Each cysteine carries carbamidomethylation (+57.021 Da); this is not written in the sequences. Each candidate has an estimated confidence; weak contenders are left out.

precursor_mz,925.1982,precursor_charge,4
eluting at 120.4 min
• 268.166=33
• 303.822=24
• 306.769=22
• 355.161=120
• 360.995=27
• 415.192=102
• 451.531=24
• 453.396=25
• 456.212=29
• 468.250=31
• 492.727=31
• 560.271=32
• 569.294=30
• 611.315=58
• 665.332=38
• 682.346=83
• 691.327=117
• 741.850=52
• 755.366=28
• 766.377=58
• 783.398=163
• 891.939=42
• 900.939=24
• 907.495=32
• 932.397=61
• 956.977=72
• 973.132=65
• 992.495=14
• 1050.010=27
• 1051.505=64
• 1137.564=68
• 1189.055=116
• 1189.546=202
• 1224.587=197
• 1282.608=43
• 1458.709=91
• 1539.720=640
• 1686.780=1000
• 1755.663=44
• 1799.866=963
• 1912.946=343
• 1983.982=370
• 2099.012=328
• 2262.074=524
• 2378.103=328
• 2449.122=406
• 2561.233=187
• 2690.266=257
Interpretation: TQNAPVATPQELADYDAIIFGTPTRFGNMSGQMR 0.99
PTMs: none | Molecular formula: C160H249N45O52S2 | Theoretical neutral mass: 3696.7665 Da | Precursor mass error: -0.7 ppm | Bond coverage: 17 of 33 | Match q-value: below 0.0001
Assignments:
• 268.166=33 [int APV]
• 303.822=24 [?]
• 306.769=22 [?]
• 355.161=120 [y(6)++]
• 360.995=27 [?]
• 415.192=102 [b(4)]
• 451.531=24 [?]
• 453.396=25 [?]
• 456.212=29 [?]
• 468.250=31 [?]
• 492.727=31 [?]
• 560.271=32 [?]
• 569.294=30 [?]
• 611.315=58 [b(6)]
• 665.332=38 [b(7)-NH3]
• 682.346=83 [b(7)]
• 691.327=117 [y(12)++]
• 741.850=52 [y(13)++]
• 755.366=28 [?]
• 766.377=58 [b(8)-NH3]
• 783.398=163 [b(8)]
• 891.939=42 [?]
• 900.939=24 [?]
• 907.495=32 [?]
• 932.397=61 [?]
• 956.977=72 [y(17)++]
• 973.132=65 [?]
• 992.495=14 [y(18)++]
• 1050.010=27 [y(19)++]
• 1051.505=64 [?]
• 1137.564=68 [b(11)]
• 1189.055=116 [y(21)++]
• 1189.546=202 [?]
• 1224.587=197 [?]
• 1282.608=43 [?]
• 1458.709=91 [?]
• 1539.720=640 [y(14)]
• 1686.780=1000 [y(15)]
• 1755.663=44 [?]
• 1799.866=963 [y(16)]
• 1912.946=343 [y(17)]
• 1983.982=370 [y(18)]
• 2099.012=328 [y(19)]
• 2262.074=524 [y(20)]
• 2378.103=328 [?]
• 2449.122=406 [?]
• 2561.233=187 [y(23)]
• 2690.266=257 [y(24)]

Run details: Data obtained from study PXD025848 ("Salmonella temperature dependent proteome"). Sampled organism(s): Salmonella enterica subsp. enterica serovar Typhimurium str. 14028S. Recorded for this sample: strain: 14028s (NCTC 12023); genotype: wild type; material: whole cell lysate; treatment: growth temperature 20 °C; medium: LB medium. Proteolysis was carried out with trypsin. Tandem mass spectra were obtained on Q Exactive.